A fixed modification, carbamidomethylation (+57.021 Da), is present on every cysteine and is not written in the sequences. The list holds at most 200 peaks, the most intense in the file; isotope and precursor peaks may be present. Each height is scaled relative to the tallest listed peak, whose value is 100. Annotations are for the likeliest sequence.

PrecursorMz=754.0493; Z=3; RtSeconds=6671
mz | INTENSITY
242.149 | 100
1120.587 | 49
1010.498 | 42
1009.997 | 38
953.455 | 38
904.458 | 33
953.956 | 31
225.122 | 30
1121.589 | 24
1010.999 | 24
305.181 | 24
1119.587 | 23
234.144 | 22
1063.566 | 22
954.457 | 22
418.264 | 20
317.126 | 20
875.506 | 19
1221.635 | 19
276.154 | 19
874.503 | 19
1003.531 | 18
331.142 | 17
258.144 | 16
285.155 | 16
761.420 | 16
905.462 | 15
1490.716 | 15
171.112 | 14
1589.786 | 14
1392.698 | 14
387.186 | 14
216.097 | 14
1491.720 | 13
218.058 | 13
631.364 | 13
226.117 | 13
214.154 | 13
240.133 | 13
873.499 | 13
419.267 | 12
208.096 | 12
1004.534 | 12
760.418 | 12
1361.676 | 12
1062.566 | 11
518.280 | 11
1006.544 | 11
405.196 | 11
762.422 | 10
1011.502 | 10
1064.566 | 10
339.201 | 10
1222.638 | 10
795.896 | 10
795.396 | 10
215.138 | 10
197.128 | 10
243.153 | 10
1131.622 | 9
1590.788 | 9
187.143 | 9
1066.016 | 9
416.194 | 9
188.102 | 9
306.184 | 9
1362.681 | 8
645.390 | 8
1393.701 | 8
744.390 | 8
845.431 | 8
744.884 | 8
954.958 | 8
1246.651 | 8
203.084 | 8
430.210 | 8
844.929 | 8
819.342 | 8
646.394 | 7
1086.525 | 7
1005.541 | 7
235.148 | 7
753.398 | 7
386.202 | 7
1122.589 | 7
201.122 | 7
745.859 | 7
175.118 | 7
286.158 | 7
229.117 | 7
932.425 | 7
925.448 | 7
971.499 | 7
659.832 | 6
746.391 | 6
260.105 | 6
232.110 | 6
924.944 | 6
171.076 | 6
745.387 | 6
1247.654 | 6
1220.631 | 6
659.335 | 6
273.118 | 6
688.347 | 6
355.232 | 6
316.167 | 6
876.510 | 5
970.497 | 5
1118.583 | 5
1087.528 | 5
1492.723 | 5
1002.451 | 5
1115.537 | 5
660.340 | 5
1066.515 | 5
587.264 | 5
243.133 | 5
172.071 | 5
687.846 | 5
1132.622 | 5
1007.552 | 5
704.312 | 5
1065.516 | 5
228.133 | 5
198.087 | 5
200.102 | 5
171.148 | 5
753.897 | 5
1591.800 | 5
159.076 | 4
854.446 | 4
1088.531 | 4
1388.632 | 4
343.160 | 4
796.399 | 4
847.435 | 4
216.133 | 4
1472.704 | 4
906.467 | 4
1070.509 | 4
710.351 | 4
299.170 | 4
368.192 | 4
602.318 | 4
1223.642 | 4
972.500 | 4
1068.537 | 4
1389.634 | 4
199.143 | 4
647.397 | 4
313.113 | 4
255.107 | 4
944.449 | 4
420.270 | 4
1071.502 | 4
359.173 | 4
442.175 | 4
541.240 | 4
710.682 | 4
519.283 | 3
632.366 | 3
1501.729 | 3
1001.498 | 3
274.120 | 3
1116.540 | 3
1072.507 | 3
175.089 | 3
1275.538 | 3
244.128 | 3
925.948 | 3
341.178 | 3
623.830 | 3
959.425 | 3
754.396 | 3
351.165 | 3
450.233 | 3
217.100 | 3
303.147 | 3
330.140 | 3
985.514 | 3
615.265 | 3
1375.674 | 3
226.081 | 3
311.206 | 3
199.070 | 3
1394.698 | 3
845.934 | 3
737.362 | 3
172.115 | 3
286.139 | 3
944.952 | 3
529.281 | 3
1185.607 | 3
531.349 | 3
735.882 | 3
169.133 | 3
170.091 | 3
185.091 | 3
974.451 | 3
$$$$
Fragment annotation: 276.154 y2 | 405.196 y3 | 518.280 y4 | 631.364 y5 | 746.391 y6 | 847.435 y7 | 904.458 y8 | 1003.531 y9 | 1131.622 y10 | 1246.651 y11 | 623.830 y11^2 | 1361.676 y12 | 1490.716 y13 | 745.859 y13^2 | 1589.786 y14 | 795.396 y14^2 | 844.929 y15^2 | 924.944 y16^2 | 953.455 y17^2 | 1009.997 y18^2 | 242.149 b2 | 355.232 b3 | 258.144 y2-H2O | 387.186 y3-H2O | 985.514 y9-H2O | 1472.704 y13-H2O | 944.449 y17-H2O^2 | 1065.516 y19-NH3^2 | 225.122 b2-NH3 | 214.154 a2 | 299.170 int QIG | 317.126 int GCV | 331.142 int IGC | 359.173 int CVV | 416.194 int GCVV | 430.210 int IGCV | 243.153 b2 iso1 | 519.283 y4 iso1 | 632.366 y5 iso1 | 795.896 y14^2 iso1 | 796.399 y14^2 iso2 | 845.431 y15^2 iso1 | 845.934 y15^2 iso2 | 905.462 y8 iso1 | 906.467 y8 iso2 | 925.448 y16^2 iso1 | 925.948 y16^2 iso2 | 944.952 y17-H2O^2 iso1 | 953.956 y17^2 iso1 | 954.457 y17^2 iso2 | 954.958 y17^2 iso3 | 1004.534 y9 iso1 | 1005.541 y9 iso2 | 1010.498 y18^2 iso1 | 1010.999 y18^2 iso2 | 1011.502 y18^2 iso3 | 1066.016 y19-NH3^2 iso1 | 1066.515 y19-NH3^2 iso2 | 1132.622 y10 iso1 | 1247.654 y11 iso1 | 1362.681 y12 iso1 | 1491.720 y13 iso1 | 1492.723 y13 iso2 | 1590.788 y14 iso1 | 1591.800 y14 iso2
Peptide: LQIGCVVEDDKVGTDILEEK
Confidence: confident
Modified residues: only the fixed ones; Explained intensity: 46%; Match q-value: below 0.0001; Protein: Elongation factor 1-beta (EEF1B2, A0A671YXD7); Location: 189-208; Taxon: Sparus aurata; Neutral mass: 2259.126 Da; Order taken from the database: L1-Q2, E19-K20

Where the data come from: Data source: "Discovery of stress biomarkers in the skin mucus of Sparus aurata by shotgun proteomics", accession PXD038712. The sample derives from Sparus aurata. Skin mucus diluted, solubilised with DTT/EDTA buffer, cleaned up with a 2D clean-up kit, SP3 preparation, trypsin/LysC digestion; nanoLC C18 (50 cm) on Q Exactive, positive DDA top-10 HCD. Experimental condition: material: skin mucus; treatment: hypoxia. Digested with trypsin. Instrument | Q Exactive.